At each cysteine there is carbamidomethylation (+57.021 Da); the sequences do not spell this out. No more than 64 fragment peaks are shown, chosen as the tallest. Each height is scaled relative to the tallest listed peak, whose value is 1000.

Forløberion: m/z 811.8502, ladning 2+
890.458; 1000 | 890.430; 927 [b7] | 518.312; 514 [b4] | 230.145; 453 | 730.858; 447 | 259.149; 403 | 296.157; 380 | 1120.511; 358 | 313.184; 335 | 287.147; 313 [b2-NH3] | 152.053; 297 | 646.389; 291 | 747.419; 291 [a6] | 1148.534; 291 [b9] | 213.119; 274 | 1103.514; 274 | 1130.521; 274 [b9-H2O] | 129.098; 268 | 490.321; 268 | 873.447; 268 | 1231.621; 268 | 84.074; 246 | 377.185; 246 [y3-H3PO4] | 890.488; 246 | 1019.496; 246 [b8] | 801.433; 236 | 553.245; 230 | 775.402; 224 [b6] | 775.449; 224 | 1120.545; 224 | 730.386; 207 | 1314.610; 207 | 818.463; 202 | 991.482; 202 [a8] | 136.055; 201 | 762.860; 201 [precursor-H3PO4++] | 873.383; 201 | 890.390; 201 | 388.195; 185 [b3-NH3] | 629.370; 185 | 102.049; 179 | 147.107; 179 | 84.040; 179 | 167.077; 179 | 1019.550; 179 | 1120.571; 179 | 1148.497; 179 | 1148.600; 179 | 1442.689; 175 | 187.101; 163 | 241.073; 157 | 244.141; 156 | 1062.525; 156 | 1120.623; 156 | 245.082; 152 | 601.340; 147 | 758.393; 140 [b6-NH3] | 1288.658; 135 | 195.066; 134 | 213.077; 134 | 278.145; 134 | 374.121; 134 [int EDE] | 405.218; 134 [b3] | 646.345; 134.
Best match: RFTIQEDEEM[+15.9949]T[+79.9663]K 99%
Monoisotopic mass: 1621.6695 Da; Share of listed intensity explained: 27%; Bonds covered: 6 of 11; Protein: Serine/threonine-protein kinase PrkC (prkC, O34507); Organism: Bacillus subtilis; Measured neutral mass: 1621.686 Da

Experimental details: Origin (species): Bacillus subtilis. Experimental condition: extract: phosphopeptide enrichment. The enzyme used for digestion was trypsin. Data were collected on TripleTOF 5600.